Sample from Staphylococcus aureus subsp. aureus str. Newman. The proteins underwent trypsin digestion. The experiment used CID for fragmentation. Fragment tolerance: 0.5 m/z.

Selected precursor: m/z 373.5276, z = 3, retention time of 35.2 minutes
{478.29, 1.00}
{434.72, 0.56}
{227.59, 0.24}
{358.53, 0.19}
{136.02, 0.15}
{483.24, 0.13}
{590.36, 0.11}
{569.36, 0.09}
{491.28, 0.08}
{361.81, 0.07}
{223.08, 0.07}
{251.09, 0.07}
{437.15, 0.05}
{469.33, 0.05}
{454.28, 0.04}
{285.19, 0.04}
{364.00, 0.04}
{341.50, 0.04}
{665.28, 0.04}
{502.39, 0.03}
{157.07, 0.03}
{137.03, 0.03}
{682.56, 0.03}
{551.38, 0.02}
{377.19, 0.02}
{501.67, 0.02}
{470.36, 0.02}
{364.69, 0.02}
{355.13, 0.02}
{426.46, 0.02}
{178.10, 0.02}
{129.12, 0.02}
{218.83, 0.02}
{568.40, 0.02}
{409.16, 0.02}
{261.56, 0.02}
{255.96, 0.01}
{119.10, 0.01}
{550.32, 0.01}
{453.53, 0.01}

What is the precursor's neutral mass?
1117.561 Da, which is the difference m/z − 1.00728 multiplied by 3.

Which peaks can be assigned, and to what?
y3 +YK[Label:13C(6)15N(2)]K[Label:13C(6)15N(2)] = 454.28, y3²⁺ = 227.59, y4 +D = 569.36, y4²⁺ = 285.19, y6²⁺ +AI = 377.19, y7²⁺ +D = 434.72, y8²⁺ +S = 478.29, b2 +YS = 251.09, b4 +DA = 437.15, b6 +ID = 665.28, y8-H2O²⁺ = 469.33, a2 = 223.08, immonium Y = 136.02

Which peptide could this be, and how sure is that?
YSDAIDYK[Label:13C(6)15N(2)]K[Label:13C(6)15N(2)]
Confidence: 99%
Not ruled out: none

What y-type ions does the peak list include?
y3, y4, y6, y7 and y8.

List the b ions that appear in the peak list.
b2, b4 and b6.